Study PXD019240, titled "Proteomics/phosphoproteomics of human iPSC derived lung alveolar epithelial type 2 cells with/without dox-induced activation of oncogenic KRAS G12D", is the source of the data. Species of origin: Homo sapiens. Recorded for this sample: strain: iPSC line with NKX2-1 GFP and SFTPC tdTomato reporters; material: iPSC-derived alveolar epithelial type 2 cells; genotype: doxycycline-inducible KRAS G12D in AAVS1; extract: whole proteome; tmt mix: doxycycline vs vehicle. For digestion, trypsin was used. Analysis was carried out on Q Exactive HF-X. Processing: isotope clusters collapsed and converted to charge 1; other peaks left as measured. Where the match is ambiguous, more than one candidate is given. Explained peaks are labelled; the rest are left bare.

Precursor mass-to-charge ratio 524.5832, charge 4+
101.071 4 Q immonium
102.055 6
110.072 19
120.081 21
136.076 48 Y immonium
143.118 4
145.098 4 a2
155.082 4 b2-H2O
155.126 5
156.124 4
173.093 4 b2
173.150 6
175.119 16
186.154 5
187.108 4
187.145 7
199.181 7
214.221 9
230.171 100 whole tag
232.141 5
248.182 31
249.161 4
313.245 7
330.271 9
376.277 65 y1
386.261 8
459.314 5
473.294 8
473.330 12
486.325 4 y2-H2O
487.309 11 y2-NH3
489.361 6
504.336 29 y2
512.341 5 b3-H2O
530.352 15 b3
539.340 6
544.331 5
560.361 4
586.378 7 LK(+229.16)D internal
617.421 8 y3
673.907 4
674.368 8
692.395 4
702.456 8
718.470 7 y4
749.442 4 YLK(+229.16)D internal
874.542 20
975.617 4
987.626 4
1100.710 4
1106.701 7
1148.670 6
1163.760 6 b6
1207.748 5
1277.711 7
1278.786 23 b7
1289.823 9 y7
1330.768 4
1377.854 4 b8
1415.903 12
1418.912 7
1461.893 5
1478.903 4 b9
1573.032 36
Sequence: ATK(+229.16)YLK(+229.16)DVTLQK(+229.16), 99%
Modified residues: a TMT 6/10/11-plex tag on K3, a TMT 6/10/11-plex tag on K6 and a TMT 6/10/11-plex tag on K12
Monoisotopic mass: 2094.3021 Da
Backbone bonds with an ion: 9 of 11
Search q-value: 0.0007
Organism: Homo sapiens